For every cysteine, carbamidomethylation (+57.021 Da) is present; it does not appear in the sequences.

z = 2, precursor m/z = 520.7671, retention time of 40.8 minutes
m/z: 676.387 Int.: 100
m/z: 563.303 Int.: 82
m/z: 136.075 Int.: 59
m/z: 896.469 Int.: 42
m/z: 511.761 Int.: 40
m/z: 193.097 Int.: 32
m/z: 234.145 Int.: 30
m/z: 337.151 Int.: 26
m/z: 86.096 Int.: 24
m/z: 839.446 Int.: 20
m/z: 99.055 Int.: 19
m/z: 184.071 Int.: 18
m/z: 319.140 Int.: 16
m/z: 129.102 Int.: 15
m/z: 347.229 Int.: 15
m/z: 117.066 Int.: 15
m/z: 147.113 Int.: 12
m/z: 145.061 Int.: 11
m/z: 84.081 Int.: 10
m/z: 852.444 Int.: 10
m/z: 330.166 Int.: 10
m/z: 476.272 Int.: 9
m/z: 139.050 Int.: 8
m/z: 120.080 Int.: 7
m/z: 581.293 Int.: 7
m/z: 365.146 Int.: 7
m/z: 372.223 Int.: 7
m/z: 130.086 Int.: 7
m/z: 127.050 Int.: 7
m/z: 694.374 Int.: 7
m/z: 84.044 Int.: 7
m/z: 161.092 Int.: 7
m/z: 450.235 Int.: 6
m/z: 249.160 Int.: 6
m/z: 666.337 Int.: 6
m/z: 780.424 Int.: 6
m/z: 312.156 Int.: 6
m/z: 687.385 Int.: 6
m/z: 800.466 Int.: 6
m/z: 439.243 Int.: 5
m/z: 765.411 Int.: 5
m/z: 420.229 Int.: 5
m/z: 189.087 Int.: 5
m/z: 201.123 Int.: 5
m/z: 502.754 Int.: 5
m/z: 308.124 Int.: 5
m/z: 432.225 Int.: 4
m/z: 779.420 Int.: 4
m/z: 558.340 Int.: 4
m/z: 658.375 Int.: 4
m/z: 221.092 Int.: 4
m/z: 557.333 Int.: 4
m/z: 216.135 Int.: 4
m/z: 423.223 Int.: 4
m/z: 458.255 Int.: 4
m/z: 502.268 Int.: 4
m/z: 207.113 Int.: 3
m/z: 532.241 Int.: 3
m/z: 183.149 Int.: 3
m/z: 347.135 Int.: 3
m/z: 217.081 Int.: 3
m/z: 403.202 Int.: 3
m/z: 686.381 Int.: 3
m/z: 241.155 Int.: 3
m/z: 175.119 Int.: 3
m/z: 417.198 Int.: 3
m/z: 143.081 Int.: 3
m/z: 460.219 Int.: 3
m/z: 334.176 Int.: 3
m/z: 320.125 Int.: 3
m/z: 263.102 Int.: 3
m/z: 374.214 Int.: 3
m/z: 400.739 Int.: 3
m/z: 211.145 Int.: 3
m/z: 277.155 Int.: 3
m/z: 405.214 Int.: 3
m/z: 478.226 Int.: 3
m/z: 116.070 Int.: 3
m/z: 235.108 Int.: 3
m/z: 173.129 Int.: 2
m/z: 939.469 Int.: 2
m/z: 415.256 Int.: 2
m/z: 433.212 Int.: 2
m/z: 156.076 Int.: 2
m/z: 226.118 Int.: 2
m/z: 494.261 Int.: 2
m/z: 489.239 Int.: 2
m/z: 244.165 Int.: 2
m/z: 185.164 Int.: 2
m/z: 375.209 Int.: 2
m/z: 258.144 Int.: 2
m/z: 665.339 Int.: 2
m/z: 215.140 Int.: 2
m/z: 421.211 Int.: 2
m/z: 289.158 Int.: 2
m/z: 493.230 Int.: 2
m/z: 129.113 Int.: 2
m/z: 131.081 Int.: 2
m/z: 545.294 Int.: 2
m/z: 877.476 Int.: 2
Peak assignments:
147.113	y1 +K
234.145	y2 +S
347.229	y3 +I
476.272	y4 +E
563.303	y5 +S
676.387	y6 +L
839.446	y7 +Y
420.229	y7^2
896.469	y8 +G
145.061	b2 +GS
365.146	b4 +GY
478.226	b5 +L
129.102	y1-18
130.086	y1-17
216.135	y2-18
545.294	y5-18
658.375	y6-18
127.050	b2-18
184.071	b3-18
347.135	b4-18
460.219	b5-18
117.066	a2
337.151	a4
450.235	a5
511.761	precursor-18^2
173.129	internal-LS-28
189.087	internal-SE-28
193.097	internal-GY-28
201.123	internal-LS
217.081	internal-SE
221.092	internal-GY
249.160	internal-YL-28
277.155	internal-YL
308.124	internal-SGY
312.156	internal-LSE-18
330.166	internal-LSE
334.176	internal-GYL
417.198	internal-SEIS
421.211	internal-SGYL
493.230	internal-YLSE
84.044	E-18 immonium
84.081	K-17 immonium
86.096	L/I immonium
136.075	Y immonium
Leading candidate: GSGYLSEISK - very strong, 99%
Chemical formula: C45H73N11O17 | Monoisotopic mass: 1039.5186 Da | Share of listed intensity explained: 74% | Cleavages seen: 8 of 9 | Protein match: Mitochondrial 3'-tRNA processing endonuclease Trz2 (KIW84_020900, A0A9D4YBZ9) | Organism: Pisum sativum | Order not shown by the fragments: G1-S2

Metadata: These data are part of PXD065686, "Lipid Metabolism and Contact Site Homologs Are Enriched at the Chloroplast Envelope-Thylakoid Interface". Source species: Lathyrus oleraceus. Recorded for this sample: material: chloroplast membrane fraction; extract: sucrose gradient membrane fraction, in-gel tryptic digest. The proteins had been digested by trypsin. The mass spectrometer was Orbitrap Eclipse.